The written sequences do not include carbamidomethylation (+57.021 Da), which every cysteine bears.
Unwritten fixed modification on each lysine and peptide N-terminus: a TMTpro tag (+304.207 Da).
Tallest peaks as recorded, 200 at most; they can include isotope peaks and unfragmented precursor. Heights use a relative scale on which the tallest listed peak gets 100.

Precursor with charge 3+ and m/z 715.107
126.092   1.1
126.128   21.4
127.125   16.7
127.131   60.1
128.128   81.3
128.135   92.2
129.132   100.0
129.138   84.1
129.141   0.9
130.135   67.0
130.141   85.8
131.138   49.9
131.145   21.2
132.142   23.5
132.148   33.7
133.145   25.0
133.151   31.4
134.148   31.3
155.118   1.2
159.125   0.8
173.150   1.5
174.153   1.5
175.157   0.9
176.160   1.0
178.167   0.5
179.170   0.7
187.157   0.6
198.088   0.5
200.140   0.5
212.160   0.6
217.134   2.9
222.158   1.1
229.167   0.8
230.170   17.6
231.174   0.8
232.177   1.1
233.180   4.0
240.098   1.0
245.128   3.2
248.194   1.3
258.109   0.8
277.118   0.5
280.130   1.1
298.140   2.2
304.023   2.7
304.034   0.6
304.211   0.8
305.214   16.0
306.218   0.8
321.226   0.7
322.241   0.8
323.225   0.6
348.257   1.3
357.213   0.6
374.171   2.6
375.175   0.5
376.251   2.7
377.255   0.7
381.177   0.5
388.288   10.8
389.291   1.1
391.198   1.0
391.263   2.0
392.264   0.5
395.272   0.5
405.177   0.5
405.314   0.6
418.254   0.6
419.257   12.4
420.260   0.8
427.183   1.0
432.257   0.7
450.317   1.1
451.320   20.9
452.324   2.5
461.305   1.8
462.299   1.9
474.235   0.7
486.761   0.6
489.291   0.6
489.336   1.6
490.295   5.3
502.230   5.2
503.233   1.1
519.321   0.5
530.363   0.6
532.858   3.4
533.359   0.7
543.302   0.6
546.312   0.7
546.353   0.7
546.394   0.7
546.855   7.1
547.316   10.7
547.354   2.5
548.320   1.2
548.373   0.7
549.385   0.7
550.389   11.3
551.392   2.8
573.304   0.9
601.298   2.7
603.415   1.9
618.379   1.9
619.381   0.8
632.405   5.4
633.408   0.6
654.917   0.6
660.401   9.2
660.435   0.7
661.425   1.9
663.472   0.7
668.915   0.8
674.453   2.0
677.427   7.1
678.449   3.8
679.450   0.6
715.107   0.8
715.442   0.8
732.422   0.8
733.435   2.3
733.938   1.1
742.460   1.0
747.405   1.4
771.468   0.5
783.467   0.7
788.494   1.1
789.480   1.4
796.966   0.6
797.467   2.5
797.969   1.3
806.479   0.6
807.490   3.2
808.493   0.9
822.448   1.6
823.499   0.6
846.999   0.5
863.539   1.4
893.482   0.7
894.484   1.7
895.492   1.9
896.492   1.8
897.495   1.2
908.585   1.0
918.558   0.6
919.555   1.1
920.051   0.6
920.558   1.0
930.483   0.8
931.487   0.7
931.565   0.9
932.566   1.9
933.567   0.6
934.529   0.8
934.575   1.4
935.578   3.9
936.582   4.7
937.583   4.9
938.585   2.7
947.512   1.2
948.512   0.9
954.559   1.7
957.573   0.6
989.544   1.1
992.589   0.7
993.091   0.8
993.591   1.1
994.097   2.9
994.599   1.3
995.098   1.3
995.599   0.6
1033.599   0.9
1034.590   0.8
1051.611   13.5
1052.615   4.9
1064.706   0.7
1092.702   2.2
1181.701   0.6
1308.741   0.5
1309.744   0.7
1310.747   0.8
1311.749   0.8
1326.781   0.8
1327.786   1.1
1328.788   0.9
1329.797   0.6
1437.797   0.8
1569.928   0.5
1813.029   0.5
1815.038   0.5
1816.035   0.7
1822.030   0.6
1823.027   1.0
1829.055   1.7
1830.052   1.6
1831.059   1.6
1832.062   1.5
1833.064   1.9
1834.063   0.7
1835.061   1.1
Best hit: NAGLKPFEQVK (prob. 99%)
Mods: only the fixed ones; Elemental formula: C80[13C]21H166N18[15N]6O25; Monoisotopic mass: 2142.2983 Da; Intensity explained: 86%; Cleavages seen: 10 of 10; Protein's organism: Rattus norvegicus; Precursor neutral mass: 2142.299 Da; Order not fixed by the main ion series: none
Marked peaks: {"126.128": "reporter ion", "127.125": "reporter ion", "127.131": "reporter ion", "128.128": "reporter ion", "128.135": "reporter ion", "129.132": "reporter ion", "129.138": "reporter ion", "129.141": "reporter ion", "130.135": "reporter ion", "130.141": "reporter ion", "131.138": "reporter ion", "131.145": "reporter ion", "132.142": "reporter ion", "132.148": "reporter ion", "133.145": "reporter ion", "133.151": "reporter ion", "134.148": "reporter ion", "217.134": "int(PF-28)", "240.098": "int(EQ-18)", "245.128": "int(PF)", "258.109": "int(EQ)", "277.118": "int(FE)", "305.214": "whole tag", "306.218": "whole tag isotope", "374.171": "int(PFE)", "375.175": "int(PFE) isotope", "391.263": "a1", "392.264": "a1 isotope", "405.177": "int(FEQ)", "419.257": "b1", "420.260": "b1 isotope", "451.320": "y1", "452.324": "y1 isotope", "462.299": "a2", "490.295": "b2", "502.230": "int(PFEQ)", "503.233": "int(PFEQ) isotope", "519.321": "a3", "530.363": "int(KP)", "546.394": "int(LK)", "546.855": "b5^2", "547.316": "b3", "547.354": "b5^2 isotope", "548.320": "b3 isotope", "550.389": "y2", "551.392": "y2 isotope", "601.298": "int(PFEQV)", "603.415": "int(GLK)", "632.405": "a4", "633.408": "a4 isotope", "660.401": "b4", "660.435": "y3-18", "661.425": "y3-17", "668.915": "b7^2", "674.453": "int(AGLK)", "677.427": "int(KPF)", "678.449": "y3", "679.450": "y3 isotope", "715.107": "prec^3", "715.442": "prec^3 isotope", "733.435": "b8^2", "733.938": "b8^2 isotope", "742.460": "y7^2", "789.480": "y4-18", "797.467": "b9^2", "797.969": "b9^2 isotope", "806.479": "int(KPFE)", "807.490": "y4", "808.493": "y4 isotope", "846.999": "b10^2", "954.559": "y5", "1033.599": "y6-18", "1034.590": "y6-17", "1051.611": "y6", "1052.615": "y6 isotope", "1064.706": "a5", "1092.702": "b5"}

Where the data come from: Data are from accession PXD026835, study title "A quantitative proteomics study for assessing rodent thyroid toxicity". Derived from Rattus norvegicus. Digest: trypsin. Instrument and fragmentation method: Q Exactive HF, HCD.